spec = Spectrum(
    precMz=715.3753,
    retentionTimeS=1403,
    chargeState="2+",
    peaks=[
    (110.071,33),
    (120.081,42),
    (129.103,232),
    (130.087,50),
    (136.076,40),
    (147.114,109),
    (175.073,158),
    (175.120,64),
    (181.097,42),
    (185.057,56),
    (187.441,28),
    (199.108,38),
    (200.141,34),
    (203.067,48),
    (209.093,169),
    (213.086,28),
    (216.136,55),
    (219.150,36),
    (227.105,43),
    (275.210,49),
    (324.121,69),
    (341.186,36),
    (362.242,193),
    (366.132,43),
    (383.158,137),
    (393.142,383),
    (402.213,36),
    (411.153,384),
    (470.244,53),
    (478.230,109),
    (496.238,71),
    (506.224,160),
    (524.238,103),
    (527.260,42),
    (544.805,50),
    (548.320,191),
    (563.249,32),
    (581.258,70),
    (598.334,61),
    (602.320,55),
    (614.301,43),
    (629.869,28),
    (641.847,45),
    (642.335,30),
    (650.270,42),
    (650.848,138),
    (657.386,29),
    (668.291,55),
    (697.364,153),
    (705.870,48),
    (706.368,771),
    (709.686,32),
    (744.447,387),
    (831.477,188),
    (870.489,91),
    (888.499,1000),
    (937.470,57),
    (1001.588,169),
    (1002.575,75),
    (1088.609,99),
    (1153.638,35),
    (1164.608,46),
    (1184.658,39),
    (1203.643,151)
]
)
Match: EPDSLGSPVWSKK, probability 99%
Modifications: none
Formula: C64H100N16O21
Bond coverage: 11 of 12
Protein's organism: Acididesulfobacillus acetoxydans
Specificity: one end was not made by the enzyme
Order taken from the database: P8-V9
What each peak is:
129.103,y1-H2O
130.087,y1-NH3
147.114,y1
175.073,int. DS-CO
185.057,int. DS-H2O
199.108,a2
203.067,int. DS
209.093,b2-H2O
216.136,int. SK
227.105,b2
275.210,y2
324.121,b3-H2O
341.186,int. GSPV
362.242,y3
402.213,int. WSK
411.153,b4-H2O
470.244,int. SPVW
524.238,b5-H2O
544.805,y10++
548.320,y4
581.258,b6-H2O
598.334,int. PVWSK
602.320,y11++
641.847,y12-H2O++
642.335,y12-NH3++
650.848,y12++
668.291,b7-H2O
706.368,p-H2O++
744.447,y6
831.477,y7
870.489,y8-H2O
888.499,y8
1001.588,y9
1088.609,y10
1203.643,y11

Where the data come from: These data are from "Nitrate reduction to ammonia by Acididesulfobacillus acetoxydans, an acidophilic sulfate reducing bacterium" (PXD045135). The sample analysed here came from Acididesulfobacillus acetoxydans. Experimental condition: strain: DSM 29876; material: cells; medium: anoxic basal medium with glycerol and yeast extract; time: mid-exponential phase; treatment: sulfate as electron acceptor (20 mM sulfate). Digestion protease: trypsin. Instrument: Orbitrap Exploris 480, HCD.